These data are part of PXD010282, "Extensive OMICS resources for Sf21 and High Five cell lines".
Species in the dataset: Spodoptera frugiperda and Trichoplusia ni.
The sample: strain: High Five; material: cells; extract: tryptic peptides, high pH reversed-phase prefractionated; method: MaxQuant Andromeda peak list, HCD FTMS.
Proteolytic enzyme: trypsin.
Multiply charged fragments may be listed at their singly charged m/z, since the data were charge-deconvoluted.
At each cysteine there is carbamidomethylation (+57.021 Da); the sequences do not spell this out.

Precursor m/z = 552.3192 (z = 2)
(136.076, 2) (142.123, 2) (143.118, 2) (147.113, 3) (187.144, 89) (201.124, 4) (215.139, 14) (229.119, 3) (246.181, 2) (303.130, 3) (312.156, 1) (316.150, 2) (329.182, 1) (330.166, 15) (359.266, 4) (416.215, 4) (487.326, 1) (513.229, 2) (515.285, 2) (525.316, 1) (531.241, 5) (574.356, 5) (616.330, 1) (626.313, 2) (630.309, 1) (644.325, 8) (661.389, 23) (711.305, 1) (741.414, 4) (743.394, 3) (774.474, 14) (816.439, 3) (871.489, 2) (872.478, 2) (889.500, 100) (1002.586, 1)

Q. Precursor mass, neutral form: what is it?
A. Subtract 1.00728 from the m/z and multiply the result by 2: 1102.624 Da.

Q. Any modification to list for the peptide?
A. No, none to report.

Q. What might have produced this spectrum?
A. TIDISSQLVK [confident]

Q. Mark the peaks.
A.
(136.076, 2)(n/a) (142.123, 2)(n/a) (143.118, 2)(n/a) (147.113, 3)(y1) (187.144, 89)(a2) (201.124, 4)(int(IS)) (215.139, 14)(b2) (229.119, 3)(int(ID)) (246.181, 2)(y2) (303.130, 3)(int(SSQ)) (312.156, 1)(b3-H2O) (316.150, 2)(int(DIS)) (329.182, 1)(int(SQL)) (330.166, 15)(b3) (359.266, 4)(y3) (416.215, 4)(int(ISSQ)) (487.326, 1)(y4) (513.229, 2)(n/a) (515.285, 2)(n/a) (525.316, 1)(n/a) (531.241, 5)(n/a) (574.356, 5)(y5) (616.330, 1)(n/a) (626.313, 2)(n/a) (630.309, 1)(n/a) (644.325, 8)(n/a) (661.389, 23)(y6) (711.305, 1)(n/a) (741.414, 4)(n/a) (743.394, 3)(n/a) (774.474, 14)(y7) (816.439, 3)(n/a) (871.489, 2)(y8-H2O) (872.478, 2)(y8-NH3) (889.500, 100)(y8) (1002.586, 1)(y9)

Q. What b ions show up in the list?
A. b2 and b3.

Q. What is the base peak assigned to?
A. At m/z 889.500 the ion is y8, which denotes the last 8 residues (DISSQLVK), charge 1+.

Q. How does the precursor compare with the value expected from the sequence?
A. Calc. m/z 552.3190, error +0.4 ppm.